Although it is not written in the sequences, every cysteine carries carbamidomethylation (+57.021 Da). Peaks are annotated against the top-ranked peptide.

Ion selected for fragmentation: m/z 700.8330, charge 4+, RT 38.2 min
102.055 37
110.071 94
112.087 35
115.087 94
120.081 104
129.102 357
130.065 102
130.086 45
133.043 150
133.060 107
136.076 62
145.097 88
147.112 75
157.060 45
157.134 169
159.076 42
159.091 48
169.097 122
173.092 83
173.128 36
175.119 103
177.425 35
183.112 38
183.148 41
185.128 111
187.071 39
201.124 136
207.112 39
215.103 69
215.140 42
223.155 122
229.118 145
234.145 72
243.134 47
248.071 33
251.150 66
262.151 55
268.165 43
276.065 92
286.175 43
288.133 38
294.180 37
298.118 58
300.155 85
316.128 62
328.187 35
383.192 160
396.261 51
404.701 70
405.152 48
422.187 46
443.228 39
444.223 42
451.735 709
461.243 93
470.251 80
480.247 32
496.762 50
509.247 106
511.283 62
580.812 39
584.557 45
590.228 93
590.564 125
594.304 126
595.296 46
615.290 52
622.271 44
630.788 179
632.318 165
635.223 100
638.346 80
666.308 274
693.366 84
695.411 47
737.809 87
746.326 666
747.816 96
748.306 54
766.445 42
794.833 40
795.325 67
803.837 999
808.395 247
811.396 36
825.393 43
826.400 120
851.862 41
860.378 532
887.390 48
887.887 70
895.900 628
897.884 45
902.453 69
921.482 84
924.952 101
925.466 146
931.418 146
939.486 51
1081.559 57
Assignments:
  175.119 y_1
  262.151 y_2
  422.187 y_3
  632.318 y_5
  902.453 y_7
  451.735 y_7++
  509.247 y_8++
  630.788 y_10++
  666.308 y_11++
  746.326 y_12++
  803.837 y_13++
  860.378 y_14++
  895.900 y_15++
  931.418 y_16++
  316.128 b_2
  444.223 b_3
  826.400 b_7
  939.486 b_8
  470.251 b_8++
  1081.559 b_10
  405.152 y_3-NH3
  615.290 y_5-NH3
  443.228 y_7-NH3++
  622.271 y_10-NH3++
  737.809 y_12-NH3++
  794.833 y_13-H2O++
  795.325 y_13-NH3++
  851.862 y_14-NH3++
  887.390 y_15-NH3++
  298.118 b_2-H2O
  594.304 b_5-H2O
  595.296 b_5-NH3
  693.366 b_6-H2O
  808.395 b_7-H2O
  404.701 b_7-H2O++
  921.482 b_8-H2O
  461.243 b_8-H2O++
  496.762 b_9-H2O++
  102.055 a_1
  288.133 a_2
  157.134 int(LA-CO)
  169.097 int(PA)
  185.128 int(LA)
  201.124 int(DL-CO)
  215.103 int(VD)
  229.118 int(DL)
  248.071 int(CS)
  268.165 int(PAV)
  276.065 int(DC)
  300.155 int(DLA)
  328.187 int(VDL)
  383.192 int(PAVD)
  396.261 int(KPAV)
  112.087 immonium R-NH3
  133.043 immonium C(cam)
  159.091 immonium W
  887.887 y_15-NH3++ M+1
Leading candidate: EWKPAVDLAAIDCANEDNRPICSR, confident
Modifications: only the fixed ones; Calculated monoisotopic mass: 2799.3068 Da; Matched intensity: 72%; Backbone bonds with an ion: 16 of 23; Protein match: Sulfhydryl oxidase (LOC106584316, A0A1S3PBL0); Protein's organism: Salmo salar; Measured neutral mass: 2799.303 Da; Residues the ladder does not order: E1-W2, P4-D7, N15-E16, N18-R19, P20-I21

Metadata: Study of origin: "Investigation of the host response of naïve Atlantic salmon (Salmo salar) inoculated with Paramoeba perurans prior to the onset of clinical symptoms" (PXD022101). The sample was prepared from Salmo salar. Recorded for this sample: material: blood serum. Enzymatic digestion was performed using trypsin. The instrument in this experiment was Q Exactive; ions were fragmented by HCD.